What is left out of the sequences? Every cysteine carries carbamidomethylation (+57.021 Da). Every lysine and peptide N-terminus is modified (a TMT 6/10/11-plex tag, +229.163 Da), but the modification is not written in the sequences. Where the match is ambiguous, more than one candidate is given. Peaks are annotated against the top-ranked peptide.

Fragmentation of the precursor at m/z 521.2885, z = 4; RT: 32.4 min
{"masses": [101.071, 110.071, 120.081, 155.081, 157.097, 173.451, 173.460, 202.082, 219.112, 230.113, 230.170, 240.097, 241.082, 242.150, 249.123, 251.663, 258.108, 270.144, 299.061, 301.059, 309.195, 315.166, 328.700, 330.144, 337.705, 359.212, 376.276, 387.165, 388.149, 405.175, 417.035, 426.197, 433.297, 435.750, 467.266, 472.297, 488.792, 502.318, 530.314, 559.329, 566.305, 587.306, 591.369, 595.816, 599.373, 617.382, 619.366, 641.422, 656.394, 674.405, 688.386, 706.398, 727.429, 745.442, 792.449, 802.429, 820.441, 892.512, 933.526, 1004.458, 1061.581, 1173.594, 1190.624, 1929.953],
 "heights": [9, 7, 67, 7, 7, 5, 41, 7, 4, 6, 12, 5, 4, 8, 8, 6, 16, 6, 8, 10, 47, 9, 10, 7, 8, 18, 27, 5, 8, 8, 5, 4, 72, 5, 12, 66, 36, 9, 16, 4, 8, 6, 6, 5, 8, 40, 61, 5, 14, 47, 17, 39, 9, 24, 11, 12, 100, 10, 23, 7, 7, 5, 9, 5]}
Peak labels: 376.276: y1, 433.297: y2, 617.382: y4, 309.195: y4^2, 674.405: y5, 337.705: y5^2, 745.442: y6, 892.512: y7, 359.212: b1, 472.297: b2, 619.366: b3, 706.398: b4, 820.441: b5, 933.526: b6, 1061.581: b7, 1190.624: b8, 502.318: y3-H2O, 251.663: y3-H2O^2, 599.373: y4-H2O, 656.394: y5-H2O, 328.700: y5-H2O^2, 727.429: y6-H2O, 566.305: y9-H2O^2, 688.386: b4-H2O, 802.429: b5-H2O, 1173.594: b8-NH3, 591.369: a3, 792.449: a5, 155.081: int. GP, 202.082: int. SN, 219.112: int. FA, 230.113: int. QE-CO, 240.097: int. QE-H2O, 242.150: int. LQ, 258.108: int. QE, 315.166: int. SNL, 387.165: int. QEF-H2O, 405.175: int. QEF, 101.071: Q immonium, 120.081: F immonium, 230.170: tag ion
Ranked matches: {"ELFSNLQEFAGPSGK": "almost certain"}
Modifications: only the fixed ones | Share of listed intensity explained: 80% | Backbone bonds with an ion: 13 of 14 | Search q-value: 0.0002 | Protein match: Thiol S-methyltransferase TMT1A (TMT1A, Q9H8H3) | Position in protein: 57-71 | Protein's organism: Homo sapiens | Order not shown by the fragments: P12-S13

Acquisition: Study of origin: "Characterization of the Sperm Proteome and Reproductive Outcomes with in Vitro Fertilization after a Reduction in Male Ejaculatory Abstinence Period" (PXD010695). The origin of the sample is Homo sapiens. Proteins were subjected to digestion with trypsin. Mass spectrometer: Orbitrap Fusion. Fragmentation method: HCD.